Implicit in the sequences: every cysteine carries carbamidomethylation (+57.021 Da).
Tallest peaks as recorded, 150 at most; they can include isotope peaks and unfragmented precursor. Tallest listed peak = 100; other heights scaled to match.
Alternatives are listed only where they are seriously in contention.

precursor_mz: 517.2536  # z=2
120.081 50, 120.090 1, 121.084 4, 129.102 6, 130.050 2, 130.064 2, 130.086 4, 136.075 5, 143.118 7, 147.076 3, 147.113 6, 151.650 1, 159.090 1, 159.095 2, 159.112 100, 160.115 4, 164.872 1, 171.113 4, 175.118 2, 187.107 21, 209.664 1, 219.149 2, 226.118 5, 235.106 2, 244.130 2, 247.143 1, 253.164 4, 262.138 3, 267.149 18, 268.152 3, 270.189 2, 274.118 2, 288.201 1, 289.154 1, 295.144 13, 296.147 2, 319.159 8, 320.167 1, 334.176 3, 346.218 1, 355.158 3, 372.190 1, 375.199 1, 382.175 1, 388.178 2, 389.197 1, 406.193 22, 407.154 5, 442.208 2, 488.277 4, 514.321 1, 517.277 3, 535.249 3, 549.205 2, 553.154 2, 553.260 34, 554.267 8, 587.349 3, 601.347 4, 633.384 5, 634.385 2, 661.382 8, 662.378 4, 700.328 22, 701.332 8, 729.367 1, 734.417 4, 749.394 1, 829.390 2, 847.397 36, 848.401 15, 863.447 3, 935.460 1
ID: SVFFFSGDK [0.99]
PTMs: none | Theoretical neutral mass: 1032.4916 Da | Error: +1.0 ppm | Intensity explained: 79% | Bonds covered: 7 of 8 | Source protein: Vitronectin (VTN, P04004) | Protein's organism: Homo sapiens | Cleavage: one end was not made by the enzyme
Annotation: 120.08 (imm. F) | 121.08 (imm. F 13C) | 129.10 (y1-H2O) | 130.09 (y1-NH3) | 147.11 (y1) | 159.11 (a2) | 160.12 (a2 13C) | 187.11 (b2) | 219.15 (internal-VF-CO) | 235.11 (internal-FS) | 244.13 (y2-H2O) | 247.14 (internal-VF) | 262.14 (y2) | 267.15 (internal-FF-CO) | 268.15 (internal-FF-CO 13C) | 295.14 (internal-FF) | 296.15 (internal-FF 13C) | 319.16 (y3) | 334.18 (b3) | 382.18 (internal-FFS) | 388.18 (y4-H2O) | 406.19 (y4) | 407.15 (internal-FSGD) | 535.25 (y5-H2O) | 553.26 (y5) | 554.27 (y5 13C) | 700.33 (y6) | 701.33 (y6 13C) | 829.39 (y7-H2O) | 847.40 (y7) | 848.40 (y7 13C)

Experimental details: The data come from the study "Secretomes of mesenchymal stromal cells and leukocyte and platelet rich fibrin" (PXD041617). The sample was obtained from Homo sapiens. The sample: material: L-PRF conditioned medium; extract: conditioned medium, 3 kDa ultrafiltration. Enzymatic digestion was performed using trypsin. Instrument: LTQ Orbitrap Elite, HCD.